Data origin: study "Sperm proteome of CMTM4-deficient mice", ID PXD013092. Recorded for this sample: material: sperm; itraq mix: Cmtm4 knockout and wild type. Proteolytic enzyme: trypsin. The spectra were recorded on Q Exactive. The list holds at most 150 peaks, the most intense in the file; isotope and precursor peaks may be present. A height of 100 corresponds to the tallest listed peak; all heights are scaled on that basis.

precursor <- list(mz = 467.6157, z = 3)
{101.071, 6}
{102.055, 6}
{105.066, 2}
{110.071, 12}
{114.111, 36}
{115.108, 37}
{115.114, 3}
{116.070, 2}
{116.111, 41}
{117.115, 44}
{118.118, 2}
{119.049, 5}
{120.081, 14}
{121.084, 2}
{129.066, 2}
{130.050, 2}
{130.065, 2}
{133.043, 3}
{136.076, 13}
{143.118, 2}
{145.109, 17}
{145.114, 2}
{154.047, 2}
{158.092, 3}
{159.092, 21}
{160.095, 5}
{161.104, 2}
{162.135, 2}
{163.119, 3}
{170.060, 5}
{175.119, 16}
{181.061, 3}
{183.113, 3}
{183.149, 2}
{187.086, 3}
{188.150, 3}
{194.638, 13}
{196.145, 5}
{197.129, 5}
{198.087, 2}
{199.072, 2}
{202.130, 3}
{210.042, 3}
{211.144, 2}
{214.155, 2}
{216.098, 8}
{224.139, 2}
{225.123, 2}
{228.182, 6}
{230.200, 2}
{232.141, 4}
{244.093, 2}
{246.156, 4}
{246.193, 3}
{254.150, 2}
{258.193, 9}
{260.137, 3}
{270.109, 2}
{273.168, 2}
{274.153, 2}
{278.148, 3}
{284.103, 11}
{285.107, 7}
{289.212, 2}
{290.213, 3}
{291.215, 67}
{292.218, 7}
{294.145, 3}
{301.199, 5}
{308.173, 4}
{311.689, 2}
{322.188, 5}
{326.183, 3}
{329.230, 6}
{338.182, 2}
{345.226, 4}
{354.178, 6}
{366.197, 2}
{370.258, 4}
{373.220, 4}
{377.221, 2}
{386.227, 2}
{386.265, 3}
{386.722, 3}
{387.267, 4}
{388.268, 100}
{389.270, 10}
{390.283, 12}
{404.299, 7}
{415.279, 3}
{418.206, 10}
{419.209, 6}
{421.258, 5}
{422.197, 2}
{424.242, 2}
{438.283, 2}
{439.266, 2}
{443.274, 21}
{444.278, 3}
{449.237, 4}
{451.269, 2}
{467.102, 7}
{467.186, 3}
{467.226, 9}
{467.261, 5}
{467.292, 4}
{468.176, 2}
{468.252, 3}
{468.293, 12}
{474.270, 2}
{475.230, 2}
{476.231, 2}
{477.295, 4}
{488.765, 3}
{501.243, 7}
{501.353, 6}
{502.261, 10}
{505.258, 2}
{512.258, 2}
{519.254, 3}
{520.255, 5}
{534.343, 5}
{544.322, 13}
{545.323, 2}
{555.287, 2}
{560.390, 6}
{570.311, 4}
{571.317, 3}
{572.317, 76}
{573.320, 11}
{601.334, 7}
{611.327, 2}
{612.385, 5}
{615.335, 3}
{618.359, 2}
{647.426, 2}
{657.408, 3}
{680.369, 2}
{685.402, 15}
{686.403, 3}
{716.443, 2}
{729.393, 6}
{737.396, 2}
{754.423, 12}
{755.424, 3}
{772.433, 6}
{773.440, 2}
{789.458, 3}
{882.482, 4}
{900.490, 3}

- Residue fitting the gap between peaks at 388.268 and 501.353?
  The gap equals 113.085 and corresponds to leucine or isoleucine (L/I), which has a residue mass of 113.084.

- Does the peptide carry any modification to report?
  Yes, record an iTRAQ 4-plex tag on the N-terminus and an iTRAQ 4-plex tag on K10.

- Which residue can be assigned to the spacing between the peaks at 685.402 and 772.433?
  gap=87.031; residue=serine (S); residue mass=87.032

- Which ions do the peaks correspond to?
  101.071 Imm-Q; 102.055 Imm-E; 114.111 reporter; 115.108 reporter; 115.114 reporter; 116.111 reporter; 117.115 reporter; 118.118 reporter iso1; 145.109 cleaved tag; 183.149 internal-LP-CO; 194.638 y2++; 198.087 internal-SQ-H2O; 211.144 internal-LP; 216.098 internal-SQ; 230.200 a1; 244.093 internal-NE; 258.193 b1; 291.215 y1; 292.218 y1 iso1; 329.230 b2; 370.258 y2-H2O; 388.268 y2; 389.270 y2 iso1; 415.279 a3; 443.274 b3; 444.278 b3 iso1; 501.353 y3; 544.322 a4; 545.323 a4 iso1; 555.287 b4-NH3; 572.317 b4; 573.320 b4 iso1; 612.385 y4-NH3; 657.408 a5; 685.402 b5; 686.403 b5 iso1; 716.443 y5; 754.423 b6-H2O; 755.424 b6-H2O iso1; 772.433 b6; 773.440 b6 iso1; 882.482 b7-H2O; 900.490 b7

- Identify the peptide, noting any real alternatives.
  1) [+144.1021]-LANELSQLPK[+144.1021]	0.99

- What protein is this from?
  Polypeptide N-acetylgalactosaminyltransferase 12 (Galnt12, Q8BGT9), residues 182 to 191.

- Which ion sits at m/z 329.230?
  Assignment for m/z 329.230: b2, i.e. the first 2 residues (LA), charge 1+.

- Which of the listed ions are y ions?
  y1, y2, y3 and y5.

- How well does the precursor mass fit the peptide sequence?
  Calculated m/z: 467.6166; error: -1.8 ppm.